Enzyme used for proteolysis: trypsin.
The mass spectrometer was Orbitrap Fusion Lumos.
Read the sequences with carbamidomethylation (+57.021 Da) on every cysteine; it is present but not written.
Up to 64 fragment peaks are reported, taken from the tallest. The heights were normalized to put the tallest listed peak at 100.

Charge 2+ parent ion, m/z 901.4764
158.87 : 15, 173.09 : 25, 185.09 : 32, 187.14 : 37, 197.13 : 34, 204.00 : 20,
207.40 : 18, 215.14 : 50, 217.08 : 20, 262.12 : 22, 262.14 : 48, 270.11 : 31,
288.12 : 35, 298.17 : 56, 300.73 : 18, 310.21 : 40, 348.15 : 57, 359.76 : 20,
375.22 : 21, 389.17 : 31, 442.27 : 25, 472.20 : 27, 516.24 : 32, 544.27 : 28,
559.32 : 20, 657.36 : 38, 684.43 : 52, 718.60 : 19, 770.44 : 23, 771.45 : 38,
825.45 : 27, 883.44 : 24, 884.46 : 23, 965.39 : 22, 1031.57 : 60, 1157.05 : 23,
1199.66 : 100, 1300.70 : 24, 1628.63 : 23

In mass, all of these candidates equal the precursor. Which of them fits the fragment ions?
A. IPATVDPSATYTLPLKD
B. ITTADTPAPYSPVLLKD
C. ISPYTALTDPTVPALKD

B
How many b and y ions does each candidate match? 2 for A, 8 for B and 3 for C.

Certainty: 99%
Identified fragments:
173.09 internal-TA
185.09 internal-SP
187.14 a2
197.13 b2-H2O
215.14 b2
217.08 internal-DT
262.14 y2
270.11 internal-TAD-H2O
288.12 internal-TAD
298.17 b3-H2O
310.21 internal-PVL
348.15 internal-PYS
375.22 y3
389.17 internal-TTAD
516.24 internal-PAPYS
544.27 internal-PYSPV
657.36 internal-PYSPVL
684.43 y6
771.45 y7
1031.57 y9
1199.66 y11
1300.70 y12